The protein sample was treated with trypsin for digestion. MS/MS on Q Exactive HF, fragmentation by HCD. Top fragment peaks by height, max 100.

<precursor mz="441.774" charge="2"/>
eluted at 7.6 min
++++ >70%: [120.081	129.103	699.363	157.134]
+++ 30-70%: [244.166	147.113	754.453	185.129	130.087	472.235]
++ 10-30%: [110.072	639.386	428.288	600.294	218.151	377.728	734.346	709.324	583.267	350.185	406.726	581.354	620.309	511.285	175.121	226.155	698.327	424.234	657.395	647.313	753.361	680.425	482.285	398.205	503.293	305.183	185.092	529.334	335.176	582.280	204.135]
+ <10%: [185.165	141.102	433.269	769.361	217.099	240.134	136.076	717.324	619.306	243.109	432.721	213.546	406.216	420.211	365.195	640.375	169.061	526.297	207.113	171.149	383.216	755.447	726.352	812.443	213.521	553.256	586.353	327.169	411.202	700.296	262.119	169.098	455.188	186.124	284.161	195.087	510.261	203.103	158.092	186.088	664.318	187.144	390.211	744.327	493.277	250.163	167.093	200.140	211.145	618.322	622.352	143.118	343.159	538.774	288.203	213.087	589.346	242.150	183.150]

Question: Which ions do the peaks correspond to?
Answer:
147.113	y1 +K
244.166	y2 +P
428.288	y4 +AL
586.353	y6 +AS
657.395	y7 +A
754.453	y8 +P
377.728	y8^2
226.155	b2 +KP
526.297	b6
639.386	b7 +L
129.103	y1-H2O
130.087	y1-NH3
640.375	y7-NH3
622.352	b7-NH3
240.134	internal-PAA
327.169	internal-PAAS
398.205	internal-PAASA

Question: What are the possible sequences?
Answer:
#1 KPAASALPK (0.99)

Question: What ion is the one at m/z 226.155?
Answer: What appears at m/z 226.155 is b2, namely the first 2 residues (KP), charge 1+.

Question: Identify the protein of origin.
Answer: Heterochromatin protein 1-binding protein 3 (hp1bp3, A0A8M2BGP7), residues 212 to 220.